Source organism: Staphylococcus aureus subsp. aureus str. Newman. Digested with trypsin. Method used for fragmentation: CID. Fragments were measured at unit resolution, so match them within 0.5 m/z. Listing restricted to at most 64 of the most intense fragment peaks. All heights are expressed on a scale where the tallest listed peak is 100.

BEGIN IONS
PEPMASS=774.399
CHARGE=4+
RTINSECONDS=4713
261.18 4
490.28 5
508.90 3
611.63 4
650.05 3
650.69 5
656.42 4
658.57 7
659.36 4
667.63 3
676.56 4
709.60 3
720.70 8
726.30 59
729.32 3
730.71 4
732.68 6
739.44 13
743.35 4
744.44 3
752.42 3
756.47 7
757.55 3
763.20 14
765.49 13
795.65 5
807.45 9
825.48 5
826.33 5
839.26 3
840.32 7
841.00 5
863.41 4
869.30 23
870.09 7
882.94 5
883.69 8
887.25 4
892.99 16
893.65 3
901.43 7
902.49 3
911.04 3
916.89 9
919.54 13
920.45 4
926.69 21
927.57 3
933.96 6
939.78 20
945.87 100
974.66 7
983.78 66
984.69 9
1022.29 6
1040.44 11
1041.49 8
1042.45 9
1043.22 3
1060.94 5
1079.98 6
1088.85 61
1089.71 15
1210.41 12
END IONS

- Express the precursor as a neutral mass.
  M = (m/z − 1.00728) × 4 = 3093.567 Da.

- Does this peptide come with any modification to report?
  No modification to report.

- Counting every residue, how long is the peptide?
  30 residues long.

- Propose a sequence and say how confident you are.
  1. FISAASVDQPINSDSVEISGGFKGQEGVKK, probability 99%

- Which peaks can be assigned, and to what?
  261.18 is b2; 490.28 is b5; 676.56 is b7; 726.30 is y21(3+); 807.45 is b16-H2O(2+) or y23(3+); 825.48 is y16(2+); 869.30 is y25(3+); 882.94 is y17(2+); 892.99 is y26(3+); 901.43 is b9-H2O; 916.89 is y27(3+); 919.54 is b9; 920.45 is b9 iso1; 926.69 is y18(2+); 945.87 is y28(3+); 983.78 is y19(2+) or b29(3+); 1040.44 is y20(2+); 1088.85 is y21(2+); 1210.41 is y23(2+)

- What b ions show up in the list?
  b2, b5, b7 and b9.

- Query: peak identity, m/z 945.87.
  Peak m/z 945.87 -> y28(3+): the last 28 residues (SAASVDQPINSDSVEISGGFKGQEGVKK), charge 3+.

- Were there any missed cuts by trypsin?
  2, located after K23 and K29.

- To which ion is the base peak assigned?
  m/z 945.87 represents y28(3+), namely the last 28 residues (SAASVDQPINSDSVEISGGFKGQEGVKK), charge 3+.